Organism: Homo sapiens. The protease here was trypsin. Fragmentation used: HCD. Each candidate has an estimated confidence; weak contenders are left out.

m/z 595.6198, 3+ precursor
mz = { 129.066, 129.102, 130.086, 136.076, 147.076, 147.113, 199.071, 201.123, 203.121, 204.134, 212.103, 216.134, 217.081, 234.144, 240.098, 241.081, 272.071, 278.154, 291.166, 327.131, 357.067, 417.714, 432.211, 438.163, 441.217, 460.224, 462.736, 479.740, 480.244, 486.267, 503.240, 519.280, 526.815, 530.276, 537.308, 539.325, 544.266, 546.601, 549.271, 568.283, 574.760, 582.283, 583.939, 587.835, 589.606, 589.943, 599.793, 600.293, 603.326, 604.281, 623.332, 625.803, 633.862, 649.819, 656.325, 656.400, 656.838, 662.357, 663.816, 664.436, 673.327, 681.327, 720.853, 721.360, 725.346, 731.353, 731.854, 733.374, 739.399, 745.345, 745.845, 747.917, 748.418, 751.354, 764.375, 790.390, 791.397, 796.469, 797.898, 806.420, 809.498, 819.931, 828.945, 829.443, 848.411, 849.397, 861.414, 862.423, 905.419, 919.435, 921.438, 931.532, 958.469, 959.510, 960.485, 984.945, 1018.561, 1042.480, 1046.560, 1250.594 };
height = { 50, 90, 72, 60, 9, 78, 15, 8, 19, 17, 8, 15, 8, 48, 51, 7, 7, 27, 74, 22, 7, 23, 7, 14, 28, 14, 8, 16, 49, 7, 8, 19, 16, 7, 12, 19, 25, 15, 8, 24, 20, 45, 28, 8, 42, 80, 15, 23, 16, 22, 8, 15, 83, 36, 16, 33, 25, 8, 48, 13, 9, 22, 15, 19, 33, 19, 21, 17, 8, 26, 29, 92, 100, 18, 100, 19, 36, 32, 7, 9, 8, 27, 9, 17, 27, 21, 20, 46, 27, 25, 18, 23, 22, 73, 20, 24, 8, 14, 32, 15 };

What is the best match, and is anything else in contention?
- EQSELRHGPFYYMK (99%)

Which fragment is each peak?
764.375: y12++ | 129.102: y1-H2O | 589.943: parent-NH3+++ | 147.113: y1 | 130.086: y1-NH3 | 136.076: Imm-Y | 240.098: b2-H2O | 663.816: b11-H2O++ | 862.423: b7-H2O | 582.283: b10-H2O++ | 589.606: parent-H2O+++ | 725.346: b6-H2O | 745.845: b12-NH3++ | 441.217: y3 | 278.154: y2 | 848.411: y6 | 905.419: y7 | 745.345: b12-H2O++ | 919.435: b8-H2O | 604.281: y4 | 327.131: b3-H2O | 721.360: y11++ isotope | 751.354: y5 | 656.325: y10++ | 720.853: y11++ | 599.793: y9++ | 1042.480: y8 | 460.224: b8-H2O++ | 486.267: internal SELR | 241.081: b2-NH3 | 432.211: b7-NH3++

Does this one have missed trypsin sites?
It contains 1, located after R6.

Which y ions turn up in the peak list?
y1, y2, y3, y4, y5, y6, y7, y8, y9, y10, y11 and y12.

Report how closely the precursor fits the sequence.
The theoretical value, m/z 595.6190, yields a relative error of +1.3 ppm.